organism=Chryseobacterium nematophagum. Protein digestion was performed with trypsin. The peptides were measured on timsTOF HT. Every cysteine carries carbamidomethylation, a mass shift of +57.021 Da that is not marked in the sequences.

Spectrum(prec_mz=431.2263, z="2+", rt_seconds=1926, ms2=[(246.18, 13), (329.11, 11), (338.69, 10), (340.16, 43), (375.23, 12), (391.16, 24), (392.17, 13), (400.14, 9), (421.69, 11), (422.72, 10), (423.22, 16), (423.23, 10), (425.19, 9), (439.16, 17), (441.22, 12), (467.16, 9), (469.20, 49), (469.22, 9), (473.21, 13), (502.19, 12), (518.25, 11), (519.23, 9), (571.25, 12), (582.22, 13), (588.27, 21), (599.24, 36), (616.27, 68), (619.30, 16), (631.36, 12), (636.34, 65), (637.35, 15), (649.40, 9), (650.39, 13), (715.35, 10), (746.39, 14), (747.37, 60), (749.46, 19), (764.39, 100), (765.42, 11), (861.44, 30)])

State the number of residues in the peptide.
A total of 7 residues.

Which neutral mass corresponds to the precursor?
That works out to 860.438 Da: (m/z − 1.00728) × 2.

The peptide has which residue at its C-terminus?
Residue: lysine (K).

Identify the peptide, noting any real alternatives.
- PQNEFVK (very high, 99%)

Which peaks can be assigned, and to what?
246.18 [y2], 340.16 [b3], 391.16 [int. NEF], 422.72 [prec-NH3++], 469.20 [b4], 588.27 [a5], 599.24 [b5-NH3], 616.27 [b5], 619.30 [y5-NH3], 636.34 [y5], 715.35 [b6], 746.39 [y6-H2O], 747.37 [y6-NH3], 764.39 [y6], 861.44 [prec]

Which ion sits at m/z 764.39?
Assignment for m/z 764.39: y6, i.e. the last 6 residues (QNEFVK), charge 1+.

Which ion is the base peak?
Peak m/z 764.39 -> y6: the last 6 residues (QNEFVK), charge 1+.